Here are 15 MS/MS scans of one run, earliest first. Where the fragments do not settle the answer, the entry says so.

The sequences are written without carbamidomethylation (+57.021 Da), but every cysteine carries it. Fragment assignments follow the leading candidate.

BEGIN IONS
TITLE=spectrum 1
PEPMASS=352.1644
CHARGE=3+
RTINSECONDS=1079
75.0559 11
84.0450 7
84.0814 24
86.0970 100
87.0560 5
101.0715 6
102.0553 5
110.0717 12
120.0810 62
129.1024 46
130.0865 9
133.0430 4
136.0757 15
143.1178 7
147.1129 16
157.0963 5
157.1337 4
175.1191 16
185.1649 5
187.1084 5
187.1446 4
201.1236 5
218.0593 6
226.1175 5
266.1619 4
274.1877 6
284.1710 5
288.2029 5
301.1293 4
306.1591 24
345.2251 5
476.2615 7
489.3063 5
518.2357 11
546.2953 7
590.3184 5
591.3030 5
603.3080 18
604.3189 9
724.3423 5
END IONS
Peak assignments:
84.0814,immonium K-NH3
86.0970,immonium L/I
87.0560,immonium N
110.0717,immonium H
129.1024,y1-H2O
130.0865,y1-NH3
133.0430,immonium C(cam)
136.0757,immonium Y
143.1178,a2
147.1129,y1
266.1619,y2-H2O
284.1710,y2
724.3423,y5
Putative IDs:
1. LGCNYYHK, probability 75%

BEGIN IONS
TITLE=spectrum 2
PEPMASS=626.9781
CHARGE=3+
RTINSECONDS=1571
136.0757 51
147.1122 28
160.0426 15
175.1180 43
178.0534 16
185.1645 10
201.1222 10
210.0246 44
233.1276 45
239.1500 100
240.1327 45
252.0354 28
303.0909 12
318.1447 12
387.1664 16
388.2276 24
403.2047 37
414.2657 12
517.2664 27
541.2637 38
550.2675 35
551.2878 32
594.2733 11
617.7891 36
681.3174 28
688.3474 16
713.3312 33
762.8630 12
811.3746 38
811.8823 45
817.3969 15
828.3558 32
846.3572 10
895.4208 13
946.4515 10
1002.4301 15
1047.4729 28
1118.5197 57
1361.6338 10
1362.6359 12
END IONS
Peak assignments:
136.0757,immonium Y
175.1180,y1
239.1500,b2-H2O
240.1327,b2-NH3
318.1447,int(PYG)
388.2276,y4
517.2664,b4
551.2878,y5
681.3174,y13²⁺
688.3474,y6
762.8630,y14²⁺
811.3746,y15²⁺
811.8823,y15²⁺ M+1
817.3969,y7
946.4515,y8
1047.4729,y9
1118.5197,y10
1361.6338,y13
1362.6359,y13 M+1
Putative IDs:
1. QKPYGSVATEEHYAAAR at M+1, probability 99%
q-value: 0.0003

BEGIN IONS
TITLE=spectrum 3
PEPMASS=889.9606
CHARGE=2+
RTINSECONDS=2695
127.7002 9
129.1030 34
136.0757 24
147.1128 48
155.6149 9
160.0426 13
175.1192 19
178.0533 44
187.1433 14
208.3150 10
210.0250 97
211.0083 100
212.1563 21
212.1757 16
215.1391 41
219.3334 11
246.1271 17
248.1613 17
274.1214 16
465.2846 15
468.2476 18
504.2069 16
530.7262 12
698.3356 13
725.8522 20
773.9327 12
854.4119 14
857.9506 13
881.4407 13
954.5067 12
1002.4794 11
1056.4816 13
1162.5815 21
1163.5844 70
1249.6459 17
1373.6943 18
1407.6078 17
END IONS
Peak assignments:
129.1030,y1-H2O
136.0757,immonium Y
147.1128,y1
187.1433,a2
215.1391,b2
248.1613,y2
465.2846,b4
468.2476,y4
698.3356,y6
725.8522,y13²⁺
854.4119,y8
1249.6459,y12-CH4SO
Putative IDs:
1. TLIHNM(ox)VVGVTEGYTK at M+1, probability 99%
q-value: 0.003

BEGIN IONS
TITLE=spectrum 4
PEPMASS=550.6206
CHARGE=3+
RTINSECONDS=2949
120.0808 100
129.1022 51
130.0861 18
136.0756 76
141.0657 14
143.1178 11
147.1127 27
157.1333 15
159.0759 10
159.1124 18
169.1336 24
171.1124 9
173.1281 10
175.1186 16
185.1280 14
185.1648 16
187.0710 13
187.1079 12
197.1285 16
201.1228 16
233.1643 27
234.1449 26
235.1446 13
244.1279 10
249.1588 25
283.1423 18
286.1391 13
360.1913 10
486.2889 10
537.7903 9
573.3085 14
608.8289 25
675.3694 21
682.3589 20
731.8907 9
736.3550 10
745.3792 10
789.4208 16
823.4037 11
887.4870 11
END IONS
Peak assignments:
120.0808,immonium F
129.1022,y1-H2O
130.0861,y1-NH3
143.1178,int(VA-CO)
147.1127,y1
159.0759,a2
171.1124,int(VA)
187.0710,b2
187.1079,y4-NH3²⁺
234.1449,y2
244.1279,int(DK)
286.1391,b3
537.7903,y11²⁺
573.3085,y12²⁺
608.8289,y13²⁺
675.3694,y7
682.3589,y14²⁺
731.8907,y15²⁺
789.4208,y16²⁺
Putative IDs:
1. ADVFAAGDKVDVAGVSK at M+1, probability 99%
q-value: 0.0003

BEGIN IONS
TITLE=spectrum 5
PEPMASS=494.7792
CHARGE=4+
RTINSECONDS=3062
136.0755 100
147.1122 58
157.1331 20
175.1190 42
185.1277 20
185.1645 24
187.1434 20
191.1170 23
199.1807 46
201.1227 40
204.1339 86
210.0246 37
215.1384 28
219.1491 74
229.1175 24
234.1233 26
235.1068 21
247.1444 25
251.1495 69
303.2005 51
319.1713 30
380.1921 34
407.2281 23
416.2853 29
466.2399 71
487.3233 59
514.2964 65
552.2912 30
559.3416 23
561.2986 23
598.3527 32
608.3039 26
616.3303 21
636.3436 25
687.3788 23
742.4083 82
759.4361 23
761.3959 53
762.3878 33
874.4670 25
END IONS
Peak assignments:
147.1122,y1
204.1339,y2
247.1444,b4²⁺
251.1495,b2
303.2005,y3
380.1921,b3
416.2853,y4
487.3233,y5
552.2912,b10-H2O²⁺
561.2986,b10²⁺
598.3527,y6-NH3
608.3039,b5
636.3436,b12-H2O²⁺
Putative IDs:
1. LHEIDKLNGTPAAQALVGK at M+1, probability 70%
2. LHEIDKLN(deam)GTPAAQALVGK, probability 20%
3. LHEIDKLNGTPAAQ(deam)ALVGK, probability 5%
Either deamidation, or the instrument picked a heavier isotope.

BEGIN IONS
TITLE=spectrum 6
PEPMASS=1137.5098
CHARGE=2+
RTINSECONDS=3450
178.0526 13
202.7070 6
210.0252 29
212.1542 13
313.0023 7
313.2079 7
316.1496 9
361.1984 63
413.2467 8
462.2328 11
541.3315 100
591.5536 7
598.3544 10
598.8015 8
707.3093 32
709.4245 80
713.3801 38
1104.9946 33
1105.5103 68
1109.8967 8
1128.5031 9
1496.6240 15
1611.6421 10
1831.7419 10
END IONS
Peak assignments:
361.1984,y2
598.3544,b6
707.3093,y6
713.3801,b7
1128.5031,parent-NH3²⁺
1831.7419,y18
Putative IDs:
1. KAELGVDGAFTSAGM(ox)DGSSDWR at M+1, probability 60%

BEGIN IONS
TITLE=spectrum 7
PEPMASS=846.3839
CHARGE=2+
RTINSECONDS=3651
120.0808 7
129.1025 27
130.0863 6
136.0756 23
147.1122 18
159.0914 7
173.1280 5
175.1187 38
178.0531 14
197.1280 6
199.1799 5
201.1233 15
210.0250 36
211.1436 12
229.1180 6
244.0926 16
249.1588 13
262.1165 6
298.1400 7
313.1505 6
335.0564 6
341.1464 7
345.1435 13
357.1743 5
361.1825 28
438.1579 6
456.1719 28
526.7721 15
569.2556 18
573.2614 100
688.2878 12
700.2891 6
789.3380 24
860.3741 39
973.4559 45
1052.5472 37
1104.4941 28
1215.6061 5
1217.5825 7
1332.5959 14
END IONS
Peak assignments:
175.1187,y1
201.1233,int(DL-CO)
229.1180,int(DL)
244.0926,int(GAD)
341.1464,b4-H2O
357.1743,int(GADL)
361.1825,y3
456.1719,b5-H2O
569.2556,b6-H2O
573.2614,y5
688.2878,y6
700.2891,b7-H2O
789.3380,y7
860.3741,y8
973.4559,y9
1104.4941,y10
1217.5825,y11
1332.5959,y12
Putative IDs:
1. ETGADLMLATDPDADR at M+1, probability 99%
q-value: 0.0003

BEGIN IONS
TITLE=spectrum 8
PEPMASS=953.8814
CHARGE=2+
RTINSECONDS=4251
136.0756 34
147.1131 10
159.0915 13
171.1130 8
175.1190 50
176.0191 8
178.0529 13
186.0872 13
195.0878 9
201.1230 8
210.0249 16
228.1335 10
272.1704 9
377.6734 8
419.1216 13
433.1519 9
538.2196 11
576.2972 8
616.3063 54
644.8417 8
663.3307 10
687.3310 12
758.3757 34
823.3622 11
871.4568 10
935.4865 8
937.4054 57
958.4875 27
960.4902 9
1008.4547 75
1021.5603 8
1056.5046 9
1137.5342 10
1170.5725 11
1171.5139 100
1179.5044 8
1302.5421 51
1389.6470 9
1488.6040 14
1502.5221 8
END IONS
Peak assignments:
136.0756,immonium Y
159.0915,immonium W
175.1190,y1
186.0872,int(AN)
419.1216,b4
433.1519,int(MDW)
576.2972,y5
663.3307,y6
823.3622,y7
937.4054,y8
1008.4547,y9
1171.5139,y10
1302.5421,y11
1488.6040,y12
Putative IDs:
1. N(deam)GMDWMYANCSTTAQR, probability 90%
Precursor mass error: +2.0 ppm

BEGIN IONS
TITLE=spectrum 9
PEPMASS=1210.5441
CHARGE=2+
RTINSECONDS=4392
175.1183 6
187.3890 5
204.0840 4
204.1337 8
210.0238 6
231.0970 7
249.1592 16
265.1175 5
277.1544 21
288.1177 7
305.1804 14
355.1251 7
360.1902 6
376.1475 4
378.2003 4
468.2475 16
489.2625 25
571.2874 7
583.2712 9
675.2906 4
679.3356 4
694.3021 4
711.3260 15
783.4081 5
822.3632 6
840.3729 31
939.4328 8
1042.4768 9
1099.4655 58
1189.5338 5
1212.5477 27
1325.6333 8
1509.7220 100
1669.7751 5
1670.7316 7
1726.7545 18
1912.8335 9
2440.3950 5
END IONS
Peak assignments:
204.1337,y2
231.0970,int(TE)
249.1592,a2
265.1175,int(YT)
277.1544,b2
288.1177,int(TEG)
305.1804,y3
360.1902,b3-H2O
378.2003,b3
468.2475,y4
571.2874,int(PSLIC)
583.2712,y5
675.2906,b6-H2O
694.3021,y6-NH3
711.3260,y6
822.3632,y7-H2O
840.3729,y7
939.4328,y8
1099.4655,y9
1212.5477,y10
1325.6333,y11
1509.7220,y13
1726.7545,y15
1912.8335,y17
Putative IDs:
1. LYTEGEGCPSLICVEQDYTGK at M+1, probability 99%
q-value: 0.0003

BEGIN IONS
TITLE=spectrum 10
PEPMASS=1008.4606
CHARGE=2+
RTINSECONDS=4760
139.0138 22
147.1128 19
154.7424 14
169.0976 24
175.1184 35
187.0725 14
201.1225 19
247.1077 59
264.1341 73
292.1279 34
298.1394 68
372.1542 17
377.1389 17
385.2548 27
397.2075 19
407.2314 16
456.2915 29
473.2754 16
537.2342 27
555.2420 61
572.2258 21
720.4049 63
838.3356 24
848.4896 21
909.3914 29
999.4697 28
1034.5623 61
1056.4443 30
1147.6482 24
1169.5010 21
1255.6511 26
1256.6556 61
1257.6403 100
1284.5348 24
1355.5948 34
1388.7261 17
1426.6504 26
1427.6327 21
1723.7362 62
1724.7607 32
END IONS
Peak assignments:
147.1128,y1
201.1225,y2-NH3
264.1341,a2
292.1279,b2
298.1394,int(PAE)
372.1542,b3-NH3
555.2420,int(PAEAAD)
572.2258,b5-NH3
838.3356,y7
909.3914,y8
1056.4443,y9
1284.5348,y11
1355.5948,y12
1426.6504,y13
1723.7362,y16
Putative IDs:
1. QYPAEAADLFAACEEMAK at M+1, probability 90%
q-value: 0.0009

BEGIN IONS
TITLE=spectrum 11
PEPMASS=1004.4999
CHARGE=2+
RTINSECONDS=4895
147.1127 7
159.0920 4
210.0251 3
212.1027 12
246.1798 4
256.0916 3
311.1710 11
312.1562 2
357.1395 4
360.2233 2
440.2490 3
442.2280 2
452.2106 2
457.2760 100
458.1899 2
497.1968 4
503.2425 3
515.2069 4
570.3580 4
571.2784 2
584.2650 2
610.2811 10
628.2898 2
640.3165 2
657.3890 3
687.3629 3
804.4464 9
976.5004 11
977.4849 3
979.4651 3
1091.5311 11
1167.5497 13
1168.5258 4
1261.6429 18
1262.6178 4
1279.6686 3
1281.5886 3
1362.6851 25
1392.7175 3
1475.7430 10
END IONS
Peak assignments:
147.1127,y1
212.1027,int(PN)
246.1798,y2
311.1710,int(PNV)
357.1395,b4-H2O
360.2233,y3
440.2490,y4-NH3
457.2760,y4
515.2069,b6-H2O
570.3580,y5
628.2898,b7-H2O
657.3890,y6
804.4464,y7
976.5004,y9
1091.5311,y10
1261.6429,y12
1362.6851,y13
1475.7430,y14
Putative IDs:
1. GTTN(deam)GTITGLDGDFSIPNVK, probability 90%
Precursor mass error: +2.8 ppm

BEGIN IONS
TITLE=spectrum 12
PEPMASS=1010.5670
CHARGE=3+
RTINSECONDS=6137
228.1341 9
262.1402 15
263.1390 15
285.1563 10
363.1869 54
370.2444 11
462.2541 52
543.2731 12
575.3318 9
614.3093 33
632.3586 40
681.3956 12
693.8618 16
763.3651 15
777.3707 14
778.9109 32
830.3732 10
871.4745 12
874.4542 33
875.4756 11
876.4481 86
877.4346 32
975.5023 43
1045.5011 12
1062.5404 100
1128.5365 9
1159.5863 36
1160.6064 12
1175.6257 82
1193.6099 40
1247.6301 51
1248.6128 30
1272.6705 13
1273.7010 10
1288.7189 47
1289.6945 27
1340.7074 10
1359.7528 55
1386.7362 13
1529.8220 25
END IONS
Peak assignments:
228.1341,int(LGG)
262.1402,y2
263.1390,b2
285.1563,int(GGLG)
363.1869,y3
462.2541,y4
575.3318,y5
632.3586,y6
693.8618,b14²⁺
763.3651,b7
778.9109,b16²⁺
874.4542,y8
876.4481,b8
975.5023,y9
1045.5011,y10-NH3
1062.5404,y10
1159.5863,b11
1175.6257,y11
1272.6705,b12
1288.7189,y12
1359.7528,y13
1386.7362,b14
Putative IDs:
1. VYAGKDEIPSVLGGLGIAILSTNQGIVTDK at M+1, probability 99%
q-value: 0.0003

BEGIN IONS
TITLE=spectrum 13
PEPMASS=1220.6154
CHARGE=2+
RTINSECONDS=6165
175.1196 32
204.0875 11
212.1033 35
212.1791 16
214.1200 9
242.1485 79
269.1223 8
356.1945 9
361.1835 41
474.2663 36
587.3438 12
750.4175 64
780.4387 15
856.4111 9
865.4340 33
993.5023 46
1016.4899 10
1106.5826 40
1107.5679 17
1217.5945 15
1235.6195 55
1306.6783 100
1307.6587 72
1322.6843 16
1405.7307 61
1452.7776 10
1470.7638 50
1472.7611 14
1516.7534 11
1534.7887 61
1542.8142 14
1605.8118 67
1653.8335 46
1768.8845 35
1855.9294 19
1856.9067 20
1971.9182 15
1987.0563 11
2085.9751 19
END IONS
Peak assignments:
175.1196,y1
242.1485,b2
356.1945,int(QLN)
361.1835,y3
474.2663,y4
587.3438,y5
750.4175,y6
865.4340,y7
993.5023,y8
1106.5826,y9
1217.5945,y10-H2O
1235.6195,y10
1306.6783,y11
1405.7307,y12
1516.7534,y13-H2O
1534.7887,y13
1605.8118,y14
1768.8845,y15
1855.9294,y16
Putative IDs:
1. IQLNDSYAEVAEIQDYIIGER at M+1, probability 85%
2. IQLN(deam)DSYAEVAEIQDYIIGER, probability 10%
Either deamidation, or the instrument picked a heavier isotope.
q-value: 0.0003

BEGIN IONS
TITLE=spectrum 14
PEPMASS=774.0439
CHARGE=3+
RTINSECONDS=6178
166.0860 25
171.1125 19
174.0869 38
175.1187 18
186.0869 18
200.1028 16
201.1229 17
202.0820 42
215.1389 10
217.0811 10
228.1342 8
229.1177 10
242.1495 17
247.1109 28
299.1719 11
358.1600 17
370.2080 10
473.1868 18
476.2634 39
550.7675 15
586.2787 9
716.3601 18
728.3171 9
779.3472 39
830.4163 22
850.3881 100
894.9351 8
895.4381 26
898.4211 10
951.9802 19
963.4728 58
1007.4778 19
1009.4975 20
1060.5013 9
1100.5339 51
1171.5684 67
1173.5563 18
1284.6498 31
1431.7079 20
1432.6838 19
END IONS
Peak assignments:
174.0869,a2
175.1187,y1
201.1229,int(DL-CO)
202.0820,b2
217.0811,int(TD)
229.1177,int(DL)
242.1495,int(IAG)
358.1600,int(DLE)
473.1868,int(DLED)
476.2634,y4
550.7675,y10²⁺
586.2787,y11²⁺
716.3601,y13²⁺
779.3472,y7
830.4163,y15²⁺
850.3881,y8
894.9351,y16²⁺
895.4381,y16²⁺ M+1
963.4728,y9
1100.5339,y10
1171.5684,y11
1284.6498,y12
1431.7079,y13
Putative IDs:
1. NSTDLEDIFIAHIAGMDVMAR at M+1, probability 99%
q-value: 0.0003

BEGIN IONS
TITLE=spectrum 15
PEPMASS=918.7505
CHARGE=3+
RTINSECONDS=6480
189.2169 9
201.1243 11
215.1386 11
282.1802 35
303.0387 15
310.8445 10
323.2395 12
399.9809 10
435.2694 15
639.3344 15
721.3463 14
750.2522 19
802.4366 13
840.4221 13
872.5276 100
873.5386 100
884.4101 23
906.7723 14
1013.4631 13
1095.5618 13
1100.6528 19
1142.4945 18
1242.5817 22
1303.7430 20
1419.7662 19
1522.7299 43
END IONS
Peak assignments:
282.1802,int(PAI)
721.3463,y6
884.4101,y7
1142.4945,y9
1522.7299,y13
Putative IDs:
1. ESCNNYYEAVPAIVEEYMNEISK at M+2, probability 60%

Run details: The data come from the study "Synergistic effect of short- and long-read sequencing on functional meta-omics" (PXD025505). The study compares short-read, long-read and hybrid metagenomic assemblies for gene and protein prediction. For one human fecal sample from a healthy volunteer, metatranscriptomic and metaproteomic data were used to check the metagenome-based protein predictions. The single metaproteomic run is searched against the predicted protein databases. Recorded for this sample: organism: human gut metagenome; material: feces; clinical group: healthy; extract: protein fraction from sequential DNA/RNA/protein extraction, in-gel tryptic digest. Protease used: trypsin. Mass spectrometer: Q Exactive HF.